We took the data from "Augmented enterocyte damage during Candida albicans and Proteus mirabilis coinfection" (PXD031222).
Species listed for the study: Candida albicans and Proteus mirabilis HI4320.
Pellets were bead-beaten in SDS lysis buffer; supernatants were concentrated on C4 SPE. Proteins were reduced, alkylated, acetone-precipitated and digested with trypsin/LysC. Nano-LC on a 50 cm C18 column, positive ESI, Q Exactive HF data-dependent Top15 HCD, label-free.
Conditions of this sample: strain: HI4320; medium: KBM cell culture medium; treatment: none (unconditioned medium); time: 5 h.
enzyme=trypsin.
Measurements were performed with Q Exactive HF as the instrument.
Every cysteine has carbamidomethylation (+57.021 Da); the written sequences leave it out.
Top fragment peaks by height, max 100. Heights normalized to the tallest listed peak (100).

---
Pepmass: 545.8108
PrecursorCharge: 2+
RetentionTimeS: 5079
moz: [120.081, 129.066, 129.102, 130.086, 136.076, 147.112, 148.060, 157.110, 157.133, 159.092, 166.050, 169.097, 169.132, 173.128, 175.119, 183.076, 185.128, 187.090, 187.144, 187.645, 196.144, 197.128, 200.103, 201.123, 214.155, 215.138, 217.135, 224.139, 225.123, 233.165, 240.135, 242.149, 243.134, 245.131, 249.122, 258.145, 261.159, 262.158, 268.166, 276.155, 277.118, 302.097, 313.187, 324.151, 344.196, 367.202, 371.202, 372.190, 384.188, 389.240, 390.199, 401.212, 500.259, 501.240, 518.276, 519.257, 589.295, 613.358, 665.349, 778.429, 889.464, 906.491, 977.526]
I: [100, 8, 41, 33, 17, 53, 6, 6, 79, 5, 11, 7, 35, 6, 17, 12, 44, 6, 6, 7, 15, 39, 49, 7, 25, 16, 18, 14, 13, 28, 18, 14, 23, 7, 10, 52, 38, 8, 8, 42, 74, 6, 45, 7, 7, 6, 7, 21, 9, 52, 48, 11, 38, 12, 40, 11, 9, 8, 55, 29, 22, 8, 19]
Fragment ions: 147.112 y(1), 276.155 y(2), 389.240 y(3), 518.276 y(4), 665.349 y(5), 778.429 y(6), 906.491 y(7), 977.526 y(8), 185.128 b(2), 313.187 b(3), 129.102 y(1)-H2O, 130.086 y(1)-NH3, 258.145 y(2)-H2O, 889.464 y(7)-NH3, 157.133 a(2), 200.103 internal-AQ, 214.155 internal-QL-CO, 215.138 internal-EI-CO, 225.123 internal-EI-H2O, 233.165 internal-LF-CO, 242.149 internal-QL, 243.134 internal-EI, 249.122 internal-FE-CO, 261.159 internal-LF, 277.118 internal-FE, 372.190 internal-LFE-H2O, 390.199 internal-LFE, 120.081 imm. F
Shortlist:
1) IAQLFEIEK (prob. 99%)
Modified residues: none
Monoisotopic mass: 1089.6070 Da
Mass error: +0.0 ppm
Explained intensity: 72%
Cleavages seen: 8 of 8
Source protein: Nucleotide sugar epimerase (wbnF, B4F144)
Order not shown by the fragments: none